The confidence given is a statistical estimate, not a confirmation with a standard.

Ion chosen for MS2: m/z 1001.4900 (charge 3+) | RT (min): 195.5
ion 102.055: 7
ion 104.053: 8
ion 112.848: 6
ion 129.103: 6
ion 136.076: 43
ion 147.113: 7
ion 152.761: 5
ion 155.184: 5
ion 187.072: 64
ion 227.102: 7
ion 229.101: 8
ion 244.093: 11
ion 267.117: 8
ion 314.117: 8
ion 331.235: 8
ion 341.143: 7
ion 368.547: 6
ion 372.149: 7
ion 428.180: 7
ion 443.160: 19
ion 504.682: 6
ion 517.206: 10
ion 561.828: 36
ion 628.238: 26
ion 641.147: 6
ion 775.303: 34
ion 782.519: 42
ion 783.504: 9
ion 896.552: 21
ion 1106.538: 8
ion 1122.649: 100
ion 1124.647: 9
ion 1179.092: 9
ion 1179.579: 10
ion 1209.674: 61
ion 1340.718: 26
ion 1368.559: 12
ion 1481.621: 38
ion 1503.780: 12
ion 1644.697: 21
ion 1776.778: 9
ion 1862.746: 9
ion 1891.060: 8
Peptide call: C[Carbamidomethyl]IGEGQFGDVHQGIYMSPENPALAVAIK picked at isotope +1
ID confidence: good
Modified residues: carbamidomethylation on C1
Formula: C132H205N35O41S2
Calculated mass: 3000.4474 Da
Backbone bonds with an ion: 10 of 27
From protein: Focal adhesion kinase 1 (PTK2, Q05397)
Residues: 427-454
Species: Homo sapiens
Precursor neutral mass: 3001.448 Da (M+1 peak)
Assigned peaks: Imm-E (102.055), Imm-M (104.053), y1-H2O (129.103), Imm-Y (136.076), y1 (147.113), int. GE (187.072), int. PE (227.102), int. EN (244.093), y3 (331.235), int. PEN (341.143), int. GEGQ (372.149), b5 (517.206), y11 2+ (561.828), b6-NH3 (628.238), b7-NH3 (775.303), y8 (782.519), y9 (896.552), y11 (1122.649), y22 2+ (1179.092), y12 (1209.674), y13 (1340.718), b13-NH3 (1368.559), y14 (1503.780), b15-NH3 (1644.697)

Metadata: Sample organism: Homo sapiens. Experimental condition: strain: MCF7; material: cell line. For digestion, trypsin was used. The spectra were recorded with HCD fragmentation.